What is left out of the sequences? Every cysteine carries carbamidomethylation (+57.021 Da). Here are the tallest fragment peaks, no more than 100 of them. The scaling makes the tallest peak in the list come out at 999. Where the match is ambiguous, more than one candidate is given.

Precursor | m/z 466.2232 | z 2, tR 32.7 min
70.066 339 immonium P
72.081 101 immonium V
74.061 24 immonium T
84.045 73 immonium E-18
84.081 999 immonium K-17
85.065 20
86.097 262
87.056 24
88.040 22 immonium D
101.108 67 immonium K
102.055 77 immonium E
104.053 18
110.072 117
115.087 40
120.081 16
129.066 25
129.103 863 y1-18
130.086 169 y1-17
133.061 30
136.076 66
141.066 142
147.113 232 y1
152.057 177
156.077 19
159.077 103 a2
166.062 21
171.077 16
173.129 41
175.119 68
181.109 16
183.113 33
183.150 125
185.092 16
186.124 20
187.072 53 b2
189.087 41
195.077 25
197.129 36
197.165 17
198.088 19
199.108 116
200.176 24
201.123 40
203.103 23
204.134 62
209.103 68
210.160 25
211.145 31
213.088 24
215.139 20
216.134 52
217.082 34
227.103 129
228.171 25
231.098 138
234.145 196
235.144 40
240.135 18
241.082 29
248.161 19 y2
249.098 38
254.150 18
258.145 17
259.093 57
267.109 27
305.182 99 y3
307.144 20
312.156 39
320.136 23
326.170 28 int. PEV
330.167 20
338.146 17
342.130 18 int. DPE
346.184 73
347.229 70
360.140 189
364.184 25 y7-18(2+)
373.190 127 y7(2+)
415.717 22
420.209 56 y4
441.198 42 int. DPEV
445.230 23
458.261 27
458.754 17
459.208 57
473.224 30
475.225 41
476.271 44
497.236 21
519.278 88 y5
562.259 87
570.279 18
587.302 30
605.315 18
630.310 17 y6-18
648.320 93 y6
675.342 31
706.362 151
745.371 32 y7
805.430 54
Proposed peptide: ADPEVDGTK
Conf.: 99%
Modified residues: none
Calculated monoisotopic mass: 930.4294 Da
Precursor error: +2.6 ppm
Backbone bonds with an ion: 7 of 8
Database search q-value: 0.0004
Observed mass: 930.432 Da

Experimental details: The sample was taken from Staphylococcus aureus. Experimental condition: strain: SA191REV (sequence type 239); material: cells; medium: LB. Protease: trypsin. The instrument used was Q Exactive HF.